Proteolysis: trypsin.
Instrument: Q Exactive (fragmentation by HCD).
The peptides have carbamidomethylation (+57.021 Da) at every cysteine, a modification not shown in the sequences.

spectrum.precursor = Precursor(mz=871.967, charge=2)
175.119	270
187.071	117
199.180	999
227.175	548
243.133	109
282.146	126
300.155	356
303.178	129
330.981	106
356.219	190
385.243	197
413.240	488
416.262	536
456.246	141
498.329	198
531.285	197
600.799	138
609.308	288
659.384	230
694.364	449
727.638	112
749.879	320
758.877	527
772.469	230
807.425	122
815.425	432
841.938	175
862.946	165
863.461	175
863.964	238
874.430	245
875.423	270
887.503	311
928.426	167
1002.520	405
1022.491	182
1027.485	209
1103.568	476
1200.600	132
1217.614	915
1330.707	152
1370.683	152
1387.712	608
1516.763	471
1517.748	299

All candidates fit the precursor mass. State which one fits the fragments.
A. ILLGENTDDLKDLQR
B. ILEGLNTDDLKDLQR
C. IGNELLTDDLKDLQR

ILEGLNTDDLKDLQR, candidate B.

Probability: 0.99
Peak annotations: a2 = 199.18 | y10 = 1217.61 | y12 = 1387.71 | b2 = 227.18 | y3 = 416.26 | y13(2+) = 758.88 | b4 = 413.24 | y9 = 1103.57 | y13 = 1516.76 | y12(2+) = 694.36 | y14(2+) = 815.43 | y8 = 1002.52 | int LEG = 300.16 | y13-H2O(2+) = 749.88 | y7 = 887.50 | y10(2+) = 609.31 | y1 = 175.12 | prec-NH3(2+) M+1 = 863.96 | y5 = 659.38 | y6 = 772.47 | a4 = 385.24 | y4 = 531.29 | b3 = 356.22 | prec-NH3(2+) = 863.46 | y11 = 1330.71 | y12-NH3 = 1370.68 | y10-NH3(2+) = 600.80 | y10-NH3 = 1200.60 | y2 = 303.18 | int LEG-H2O = 282.15 | int EG = 187.07 | int LE = 243.13